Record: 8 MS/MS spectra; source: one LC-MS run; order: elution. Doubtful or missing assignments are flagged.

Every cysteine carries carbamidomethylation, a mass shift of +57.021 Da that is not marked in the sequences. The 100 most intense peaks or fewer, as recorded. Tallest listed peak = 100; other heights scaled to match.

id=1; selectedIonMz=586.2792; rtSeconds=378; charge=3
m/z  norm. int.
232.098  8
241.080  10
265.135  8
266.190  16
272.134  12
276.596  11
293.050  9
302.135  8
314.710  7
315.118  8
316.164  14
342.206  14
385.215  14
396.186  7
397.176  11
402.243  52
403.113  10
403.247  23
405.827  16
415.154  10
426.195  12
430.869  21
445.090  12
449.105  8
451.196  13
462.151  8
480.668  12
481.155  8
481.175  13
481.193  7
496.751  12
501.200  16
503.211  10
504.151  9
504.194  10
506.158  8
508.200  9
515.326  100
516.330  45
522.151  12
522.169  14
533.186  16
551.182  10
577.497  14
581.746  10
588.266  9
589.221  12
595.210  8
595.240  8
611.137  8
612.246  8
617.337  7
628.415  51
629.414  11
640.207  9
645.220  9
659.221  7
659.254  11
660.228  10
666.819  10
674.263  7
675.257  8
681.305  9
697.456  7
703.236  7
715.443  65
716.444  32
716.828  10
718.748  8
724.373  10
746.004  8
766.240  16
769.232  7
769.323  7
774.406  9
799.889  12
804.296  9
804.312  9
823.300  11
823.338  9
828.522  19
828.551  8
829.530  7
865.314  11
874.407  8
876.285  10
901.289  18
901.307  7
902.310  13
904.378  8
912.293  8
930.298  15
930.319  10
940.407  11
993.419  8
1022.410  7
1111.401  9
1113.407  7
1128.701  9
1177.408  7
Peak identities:
y3 402.243
y4 515.326
y5 628.415
y5(2+) 314.710
y6 715.443
y7 828.522
b4 522.169
b6 766.240
y2-NH3 272.134
y3-NH3 385.215
b3-H2O 403.113
b4-H2O 504.151
b9-H2O 1111.401
y3 13C 403.247
y4 13C 516.330
y5 13C 629.414
y6 13C 716.444
y7 13C 829.530
Peptide candidates: {"M[Oxidation]P[Oxidation]CTEDYLSLILNR": 0.75}

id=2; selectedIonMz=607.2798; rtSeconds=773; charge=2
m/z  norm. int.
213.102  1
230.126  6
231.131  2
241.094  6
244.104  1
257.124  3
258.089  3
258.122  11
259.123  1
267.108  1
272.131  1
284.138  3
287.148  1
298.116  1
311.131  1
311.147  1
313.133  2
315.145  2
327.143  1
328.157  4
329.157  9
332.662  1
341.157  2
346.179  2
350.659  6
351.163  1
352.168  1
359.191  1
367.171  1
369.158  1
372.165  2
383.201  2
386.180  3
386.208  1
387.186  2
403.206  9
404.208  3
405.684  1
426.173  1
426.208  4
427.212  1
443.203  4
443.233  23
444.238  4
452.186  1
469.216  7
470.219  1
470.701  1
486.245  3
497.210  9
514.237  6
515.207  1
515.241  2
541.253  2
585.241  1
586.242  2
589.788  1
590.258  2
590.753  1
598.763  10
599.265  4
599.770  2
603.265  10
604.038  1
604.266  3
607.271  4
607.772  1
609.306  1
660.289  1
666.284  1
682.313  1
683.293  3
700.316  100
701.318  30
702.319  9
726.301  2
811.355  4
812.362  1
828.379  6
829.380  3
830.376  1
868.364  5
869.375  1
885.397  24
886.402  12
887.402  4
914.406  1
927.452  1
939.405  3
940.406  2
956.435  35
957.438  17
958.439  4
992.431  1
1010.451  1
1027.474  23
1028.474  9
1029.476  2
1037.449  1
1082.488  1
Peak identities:
y4 346.179
y5 443.233
y6 603.265
y7 700.316
y7(2+) 350.659
y8 828.379
y9 885.397
y9(2+) 443.203
y10 956.435
y11 1027.474
b2 258.122
b3 329.157
b4 386.180
b5 514.237
b8 868.364
y3-NH3 272.131
y5-NH3 426.208
y6-NH3 586.242
y7-NH3 683.293
y8-NH3 811.355
y10-NH3 939.405
y11-NH3 1010.451
b3-H2O 311.147
b5-NH3 497.210
a2 230.126
a5 486.245
parent-NH3(2+) 598.763
AGQ internal 257.124
PC internal 258.089
AAGQ internal 328.157
b2 13C 259.123
y7(2+) 13C 351.163
b4 13C 387.186
y5-NH3 13C 427.212
y5 13C 444.238
b5 13C 515.241
parent-NH3(2+) 13C 599.265
parent-NH3(2+) 13C2 599.770
y6 13C 604.266
y7 13C 701.318
y7 13C2 702.319
y8-NH3 13C 812.362
y8 13C 829.380
y8 13C2 830.376
b8 13C 869.375
y9 13C 886.402
y9 13C2 887.402
y10-NH3 13C 940.406
y10 13C 957.438
y10 13C2 958.439
y11 13C 1028.474
y11 13C2 1029.476
Peptide candidates: {"WAAGQPCPGGGR": 0.99}

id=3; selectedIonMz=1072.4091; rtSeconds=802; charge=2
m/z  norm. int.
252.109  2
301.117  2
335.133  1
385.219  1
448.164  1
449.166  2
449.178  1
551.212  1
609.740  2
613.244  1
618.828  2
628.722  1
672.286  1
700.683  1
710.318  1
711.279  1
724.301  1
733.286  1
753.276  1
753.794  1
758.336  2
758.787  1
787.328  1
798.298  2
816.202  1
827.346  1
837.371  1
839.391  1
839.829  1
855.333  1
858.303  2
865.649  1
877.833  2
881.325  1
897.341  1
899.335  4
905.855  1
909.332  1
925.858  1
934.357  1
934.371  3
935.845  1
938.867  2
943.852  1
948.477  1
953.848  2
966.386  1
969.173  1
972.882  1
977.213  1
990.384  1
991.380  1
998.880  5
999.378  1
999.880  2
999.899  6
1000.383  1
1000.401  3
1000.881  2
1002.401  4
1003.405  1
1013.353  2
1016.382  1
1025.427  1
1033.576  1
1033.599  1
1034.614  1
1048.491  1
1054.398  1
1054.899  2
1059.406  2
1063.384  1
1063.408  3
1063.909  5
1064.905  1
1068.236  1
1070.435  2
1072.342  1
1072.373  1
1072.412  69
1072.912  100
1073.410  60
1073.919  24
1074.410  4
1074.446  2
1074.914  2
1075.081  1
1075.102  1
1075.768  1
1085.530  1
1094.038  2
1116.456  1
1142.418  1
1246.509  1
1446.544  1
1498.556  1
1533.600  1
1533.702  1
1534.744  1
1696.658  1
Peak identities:
y5 448.164
y10 899.335
y13 1142.418
b10 711.279
b11 798.298
b12 855.333
b13 1002.401
b14 1059.406
b15 1116.456
b19 1446.544
b20 1533.600
b21 1696.658
b23(2+) 905.855
b24(2+) 934.371
b25(2+) 998.880
y10-H2O 881.325
y22-H2O(2+) 934.357
b21-H2O(2+) 839.829
parent-H2O(2+) 1063.408
parent-NH3(2+) 1063.909
parent(2+) 1072.412
HGG internal 252.109
YGGG internal 335.133
b25(2+) 13C 999.378
b25(2+) 13C2 999.880
b25(2+) 13C3 1000.383
b13 13C 1003.405
parent(2+) 13C 1072.912
parent(2+) 13C2 1073.410
parent(2+) 13C3 1073.919
Peptide candidates: {"GGSGGSHGGGSGFGGESGGSYGGGEE": 0.99}

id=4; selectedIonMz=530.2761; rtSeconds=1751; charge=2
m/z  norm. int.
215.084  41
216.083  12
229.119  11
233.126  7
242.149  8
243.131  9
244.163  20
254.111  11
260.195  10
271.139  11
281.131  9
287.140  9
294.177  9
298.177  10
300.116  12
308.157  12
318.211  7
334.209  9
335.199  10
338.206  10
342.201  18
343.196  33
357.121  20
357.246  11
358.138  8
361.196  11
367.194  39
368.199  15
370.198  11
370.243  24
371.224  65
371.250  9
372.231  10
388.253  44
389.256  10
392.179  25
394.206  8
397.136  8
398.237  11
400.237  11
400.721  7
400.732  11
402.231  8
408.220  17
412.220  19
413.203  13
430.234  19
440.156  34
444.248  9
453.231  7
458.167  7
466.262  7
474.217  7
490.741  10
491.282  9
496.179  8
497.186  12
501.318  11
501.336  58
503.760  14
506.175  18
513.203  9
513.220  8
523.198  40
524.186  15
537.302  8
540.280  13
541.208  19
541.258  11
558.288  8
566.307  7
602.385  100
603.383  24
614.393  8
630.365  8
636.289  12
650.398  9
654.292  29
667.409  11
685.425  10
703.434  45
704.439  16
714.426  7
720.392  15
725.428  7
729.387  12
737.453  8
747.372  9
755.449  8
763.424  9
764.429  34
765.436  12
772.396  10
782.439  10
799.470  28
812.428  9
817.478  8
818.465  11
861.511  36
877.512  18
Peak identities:
y2 260.195
y3 388.253
y4 501.336
y5 602.385
y6 703.434
y7(2+) 400.732
b3 357.121
b4 458.167
y3-H2O 370.243
y3-NH3 371.224
y6-H2O 685.425
y7-H2O 782.439
b4-H2O 440.156
b5-H2O 541.208
b6-H2O 654.292
N[Ammonia-loss]TT internal 300.116
TLQ internal 343.196
N[Ammonia-loss]TTL internal 413.203
y3-H2O 13C 371.250
y3-NH3 13C 372.231
y3 13C 389.256
y5 13C 603.383
y6 13C 704.439
Peptide candidates: {"CVN[Ammonia-loss]TTLQIK": 0.70}

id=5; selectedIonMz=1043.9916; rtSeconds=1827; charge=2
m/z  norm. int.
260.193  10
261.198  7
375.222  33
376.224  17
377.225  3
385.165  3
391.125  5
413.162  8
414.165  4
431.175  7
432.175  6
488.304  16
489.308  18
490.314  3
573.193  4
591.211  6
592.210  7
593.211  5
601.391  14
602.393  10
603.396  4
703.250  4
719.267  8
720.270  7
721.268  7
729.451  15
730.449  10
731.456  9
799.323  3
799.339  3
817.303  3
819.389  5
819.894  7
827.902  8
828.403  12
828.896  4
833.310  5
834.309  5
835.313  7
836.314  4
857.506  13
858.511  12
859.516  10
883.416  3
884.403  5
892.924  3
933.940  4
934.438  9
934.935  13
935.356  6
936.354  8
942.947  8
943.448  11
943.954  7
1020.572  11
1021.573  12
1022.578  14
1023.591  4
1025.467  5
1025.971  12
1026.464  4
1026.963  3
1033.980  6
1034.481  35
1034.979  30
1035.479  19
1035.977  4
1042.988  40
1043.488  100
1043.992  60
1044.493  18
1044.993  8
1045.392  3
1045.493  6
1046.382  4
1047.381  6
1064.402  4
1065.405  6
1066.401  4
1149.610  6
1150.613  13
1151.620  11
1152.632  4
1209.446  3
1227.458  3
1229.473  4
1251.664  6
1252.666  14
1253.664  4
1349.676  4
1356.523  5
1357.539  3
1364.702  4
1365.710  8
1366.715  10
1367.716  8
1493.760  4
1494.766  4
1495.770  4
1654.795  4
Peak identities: -
Peptide candidates: unidentified

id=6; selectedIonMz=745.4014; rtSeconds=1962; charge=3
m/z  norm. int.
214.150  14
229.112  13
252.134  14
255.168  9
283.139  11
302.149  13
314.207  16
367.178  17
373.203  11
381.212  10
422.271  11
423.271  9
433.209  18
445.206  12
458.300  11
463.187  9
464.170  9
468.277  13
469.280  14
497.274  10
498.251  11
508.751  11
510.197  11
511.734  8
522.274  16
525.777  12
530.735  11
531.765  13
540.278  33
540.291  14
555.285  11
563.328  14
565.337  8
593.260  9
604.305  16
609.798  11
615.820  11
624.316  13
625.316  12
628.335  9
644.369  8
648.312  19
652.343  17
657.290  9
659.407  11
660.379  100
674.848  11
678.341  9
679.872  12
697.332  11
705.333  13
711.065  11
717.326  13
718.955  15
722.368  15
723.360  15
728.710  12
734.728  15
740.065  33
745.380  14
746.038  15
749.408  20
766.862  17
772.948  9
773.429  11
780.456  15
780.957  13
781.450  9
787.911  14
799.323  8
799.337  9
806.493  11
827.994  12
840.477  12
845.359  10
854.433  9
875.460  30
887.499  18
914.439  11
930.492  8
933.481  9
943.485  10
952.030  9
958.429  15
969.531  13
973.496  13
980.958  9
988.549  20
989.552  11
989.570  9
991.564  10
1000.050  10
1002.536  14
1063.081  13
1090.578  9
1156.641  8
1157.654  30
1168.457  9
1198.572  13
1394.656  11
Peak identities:
y4 563.328
y5 660.379
y7 887.499
y8 988.549
y10 1156.641
b3 314.207
b5 468.277
b6 565.337
b8 749.408
y3-NH3 433.209
y16-NH3(2+) 875.460
b7-H2O 644.369
AT[Dehydrated]P internal 252.134
NPA internal 283.139
y8 13C 989.552
Peptide candidates: {"LLSAT[Dehydrated]PPSSQNPATNIPLQFR": 0.35, "LLSATPPS[Dehydrated]SQNPATNIPLQFR": 0.20, "LLSATPPSS[Dehydrated]QNPATNIPLQFR": 0.20, "LLS[Dehydrated]ATPPSSQNPATNIPLQFR": 0.05}
Localization is not certain.

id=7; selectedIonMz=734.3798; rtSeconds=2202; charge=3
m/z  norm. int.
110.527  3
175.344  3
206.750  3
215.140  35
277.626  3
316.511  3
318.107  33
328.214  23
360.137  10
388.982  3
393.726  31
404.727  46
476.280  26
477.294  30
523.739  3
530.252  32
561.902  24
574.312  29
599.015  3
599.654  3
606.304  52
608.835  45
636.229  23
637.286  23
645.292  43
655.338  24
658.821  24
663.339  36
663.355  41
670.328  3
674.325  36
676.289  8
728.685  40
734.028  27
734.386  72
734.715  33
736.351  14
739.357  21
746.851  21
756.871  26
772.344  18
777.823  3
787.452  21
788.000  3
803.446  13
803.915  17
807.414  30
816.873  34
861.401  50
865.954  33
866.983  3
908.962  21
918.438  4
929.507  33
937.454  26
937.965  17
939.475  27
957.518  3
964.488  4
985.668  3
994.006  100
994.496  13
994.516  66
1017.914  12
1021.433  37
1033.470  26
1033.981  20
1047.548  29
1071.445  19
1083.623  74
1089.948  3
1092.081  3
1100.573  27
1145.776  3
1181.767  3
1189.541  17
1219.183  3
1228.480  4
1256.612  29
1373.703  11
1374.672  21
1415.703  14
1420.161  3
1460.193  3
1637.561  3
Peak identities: -
Peptide candidates: no confident match

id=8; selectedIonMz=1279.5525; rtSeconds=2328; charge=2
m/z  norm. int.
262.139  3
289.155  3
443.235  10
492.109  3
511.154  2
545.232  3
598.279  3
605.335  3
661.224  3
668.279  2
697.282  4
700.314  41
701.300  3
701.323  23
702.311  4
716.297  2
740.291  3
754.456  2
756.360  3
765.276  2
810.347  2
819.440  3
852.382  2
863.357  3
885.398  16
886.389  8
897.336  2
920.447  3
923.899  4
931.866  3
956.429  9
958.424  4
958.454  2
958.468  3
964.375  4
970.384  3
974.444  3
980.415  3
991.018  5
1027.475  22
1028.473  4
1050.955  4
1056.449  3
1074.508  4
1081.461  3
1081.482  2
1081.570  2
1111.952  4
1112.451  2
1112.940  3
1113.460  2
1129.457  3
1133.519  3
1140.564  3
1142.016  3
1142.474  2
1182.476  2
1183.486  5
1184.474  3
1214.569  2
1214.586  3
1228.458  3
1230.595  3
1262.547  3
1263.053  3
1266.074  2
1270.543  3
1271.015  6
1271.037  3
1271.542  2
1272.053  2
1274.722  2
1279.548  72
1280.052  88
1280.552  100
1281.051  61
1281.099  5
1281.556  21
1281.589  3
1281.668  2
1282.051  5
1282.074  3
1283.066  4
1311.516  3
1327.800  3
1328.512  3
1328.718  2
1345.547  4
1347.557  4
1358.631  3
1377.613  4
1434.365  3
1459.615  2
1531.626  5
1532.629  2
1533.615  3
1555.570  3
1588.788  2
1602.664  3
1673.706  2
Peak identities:
y5 443.235
y7 700.314
y9 885.398
y10 956.429
y11 1027.475
y19(2+) 1050.955
b5 545.232
b8 964.375
b10 1182.476
b11 1345.547
b12 1531.626
b13 1602.664
b14 1673.706
b11-NH3 1328.512
parent-H2O(2+) 1270.543
parent-NH3(2+) 1271.015
parent(2+) 1279.548
y7 13C 701.323
y11 13C 1028.473
parent-H2O(2+) 13C 1271.037
parent-H2O(2+) 13C2 1271.542
parent-H2O(2+) 13C3 1272.053
parent(2+) 13C 1280.052
parent(2+) 13C2 1280.552
parent(2+) 13C3 1281.051
b12 13C 1532.629
Peptide candidates: {"WVDGSSW[Dioxidation]NFAYWAAGQPCPGGGR": 0.30, "W[Dioxidation]VDGSSWNFAYWAAGQPCPGGGR": 0.05}
Localization is not certain.

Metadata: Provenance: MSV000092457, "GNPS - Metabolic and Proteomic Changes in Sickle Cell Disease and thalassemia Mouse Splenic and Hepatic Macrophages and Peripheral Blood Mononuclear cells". Sample species: Mus musculus. Sample conditions: material: spleen macrophages; health: beta-thalassemia; genotype: Hbbth3/+ (heterozygous beta1/beta2 globin deletion). The peptides result from digestion with trypsin. Data acquired on timsTOF Pro 2.